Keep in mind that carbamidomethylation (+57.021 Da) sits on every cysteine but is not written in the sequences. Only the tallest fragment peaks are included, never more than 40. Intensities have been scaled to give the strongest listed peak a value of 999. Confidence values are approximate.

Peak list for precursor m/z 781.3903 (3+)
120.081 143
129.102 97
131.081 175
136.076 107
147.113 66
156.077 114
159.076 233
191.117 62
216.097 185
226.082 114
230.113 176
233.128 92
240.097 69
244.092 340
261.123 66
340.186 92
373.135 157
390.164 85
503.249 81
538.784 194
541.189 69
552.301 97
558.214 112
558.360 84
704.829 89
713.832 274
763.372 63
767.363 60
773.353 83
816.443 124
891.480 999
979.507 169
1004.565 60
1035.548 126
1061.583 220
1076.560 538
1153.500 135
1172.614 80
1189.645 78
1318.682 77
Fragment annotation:
147.113	y1
558.360	y5
816.443	y7
979.507	y8
1076.560	y9
538.784	y9²⁺
1189.645	y10
159.076	b2
230.113	b3
1153.500	b11
129.102	y1-H2O
1172.614	y10-NH3
131.081	a2
390.164	internal PYE
503.249	internal LPYE
120.081	immonium F
136.076	immonium Y
Suggested sequence: SAAFSESEKDTLPYEELQGLK - 90%
Modified residues: none
Chemical formula: C103H160N24O38
Theoretical neutral mass: 2341.1325 Da
Explained intensity: 41%
Bonds covered: 8 of 20
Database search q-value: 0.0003
Protein: Serine/threonine-protein kinase Nek9 (NEK9, Q8TD19)
Position in protein: 832-852
Organism: Homo sapiens
Peptide ends: one end was not made by the enzyme
Residues whose order the peaks leave open: S1-A2, F4-T11, L17-L20

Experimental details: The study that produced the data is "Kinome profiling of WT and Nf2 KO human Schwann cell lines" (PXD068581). The sample was prepared from Homo sapiens. The sample: strain: hTERT ipn02.3 2lambda Schwann cell line; material: cultured Schwann cells; genotype: NF2 knockout; clone: NF2 knockout clone 3; medium: DMEM with 10% fetal bovine serum; extract: multiplexed kinase inhibitor bead (MIB) enrichment. Enzyme used for proteolysis: trypsin. Spectra from Q Exactive HF, fragmentation method HCD.